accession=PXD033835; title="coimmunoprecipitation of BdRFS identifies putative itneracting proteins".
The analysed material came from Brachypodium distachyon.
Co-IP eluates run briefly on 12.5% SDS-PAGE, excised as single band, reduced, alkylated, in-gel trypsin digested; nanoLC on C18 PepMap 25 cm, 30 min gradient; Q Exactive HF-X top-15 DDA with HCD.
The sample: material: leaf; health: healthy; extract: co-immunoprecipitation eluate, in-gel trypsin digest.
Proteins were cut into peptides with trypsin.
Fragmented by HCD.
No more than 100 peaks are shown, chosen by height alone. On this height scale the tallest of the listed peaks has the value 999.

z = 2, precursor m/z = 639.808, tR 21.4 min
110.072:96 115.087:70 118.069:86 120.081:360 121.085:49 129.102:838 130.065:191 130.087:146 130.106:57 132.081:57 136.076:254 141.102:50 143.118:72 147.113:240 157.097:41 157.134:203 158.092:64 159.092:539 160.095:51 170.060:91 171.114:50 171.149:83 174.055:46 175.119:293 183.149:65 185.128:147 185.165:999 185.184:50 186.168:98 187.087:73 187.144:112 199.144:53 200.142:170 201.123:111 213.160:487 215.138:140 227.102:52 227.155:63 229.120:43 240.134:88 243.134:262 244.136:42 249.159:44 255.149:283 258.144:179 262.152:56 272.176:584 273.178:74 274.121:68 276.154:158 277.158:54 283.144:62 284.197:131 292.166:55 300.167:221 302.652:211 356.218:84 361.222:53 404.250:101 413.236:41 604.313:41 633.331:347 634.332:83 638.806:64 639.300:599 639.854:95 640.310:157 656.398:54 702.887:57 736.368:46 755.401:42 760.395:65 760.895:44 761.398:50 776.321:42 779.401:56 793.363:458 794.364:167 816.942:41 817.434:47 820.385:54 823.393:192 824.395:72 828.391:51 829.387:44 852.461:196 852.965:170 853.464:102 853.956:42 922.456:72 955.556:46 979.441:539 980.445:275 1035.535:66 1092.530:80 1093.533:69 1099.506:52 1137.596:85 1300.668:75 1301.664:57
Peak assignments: y1-NH3 (158.092); immonium W (159.092); immonium W isotope (160.095); y1 (175.119); y2 (262.152); a2 (272.176); a2 isotope (273.178); b2 (300.167); y3 (361.222); y6 (633.331); y6 isotope (634.332); y7-NH3 (776.321); y7 (793.363); y7 isotope (794.364); y8 (979.441); y8 isotope (980.445); y9 (1092.530); y9 isotope (1093.533)
First choice: WLWC[+57.0215]GSQVSR - 99%
Elemental formula: C57H83N17O15S | Bond coverage: 7 of 9 | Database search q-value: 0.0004 | Measured neutral mass: 1277.601 Da | Order taken from the database: G5-Q7